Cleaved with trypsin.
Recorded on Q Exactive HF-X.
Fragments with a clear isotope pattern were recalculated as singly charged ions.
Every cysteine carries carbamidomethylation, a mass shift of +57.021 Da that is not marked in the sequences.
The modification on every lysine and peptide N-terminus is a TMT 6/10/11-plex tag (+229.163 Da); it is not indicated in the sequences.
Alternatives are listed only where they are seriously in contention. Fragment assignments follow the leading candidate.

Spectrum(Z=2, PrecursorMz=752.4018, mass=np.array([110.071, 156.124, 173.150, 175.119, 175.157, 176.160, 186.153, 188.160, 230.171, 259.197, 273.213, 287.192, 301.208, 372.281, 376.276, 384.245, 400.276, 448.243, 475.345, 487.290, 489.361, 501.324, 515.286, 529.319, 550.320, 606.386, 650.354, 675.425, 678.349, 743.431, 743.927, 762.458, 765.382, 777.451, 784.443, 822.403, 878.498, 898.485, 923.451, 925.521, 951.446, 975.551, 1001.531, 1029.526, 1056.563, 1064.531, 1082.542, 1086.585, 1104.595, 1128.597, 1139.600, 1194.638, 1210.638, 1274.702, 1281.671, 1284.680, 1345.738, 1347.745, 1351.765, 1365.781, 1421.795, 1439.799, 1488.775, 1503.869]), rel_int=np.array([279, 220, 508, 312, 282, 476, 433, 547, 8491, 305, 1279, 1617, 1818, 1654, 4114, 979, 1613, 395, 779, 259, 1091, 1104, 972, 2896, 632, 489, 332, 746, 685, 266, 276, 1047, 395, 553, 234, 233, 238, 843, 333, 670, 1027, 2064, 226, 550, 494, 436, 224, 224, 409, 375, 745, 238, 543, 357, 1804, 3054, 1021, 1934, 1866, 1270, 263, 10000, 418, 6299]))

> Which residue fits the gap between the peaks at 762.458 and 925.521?
With a residue mass of 163.063, tyrosine (Y) matches the gap of 163.063.

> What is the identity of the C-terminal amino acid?
K (lysine).

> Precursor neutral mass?
Neutral mass = 2 × (m/z − 1.00728) = 1502.789 Da.

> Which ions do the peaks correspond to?
376.276 y1+, 489.361 y2+, 675.425 y4+, 762.458 y5+, 925.521 y6+, 1056.563 y7+, 301.208 b1+, 448.243 b2+, 1139.600 y8-CH4SO+, 384.245 b2-CH4SO+, 515.286 b3-CH4SO+, 678.349 b4-CH4SO+, 765.382 b5-CH4SO+, 822.403 b6-CH4SO+, 951.446 b7-CH4SO+, 1064.531 b8-CH4SO+, 273.213 a1+, 230.171 cleaved tag

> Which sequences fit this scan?
AM[Oxidation]MYSGELK
Confidence: very strong

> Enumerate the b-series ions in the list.
b1 and b2.

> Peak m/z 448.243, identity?
m/z 448.243 = b2+; the first 2 residues (AM), charge 1+.

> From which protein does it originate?
Inosine-5'-monophosphate dehydrogenase 2 (IMPDH2, P12268), residues 481 to 489.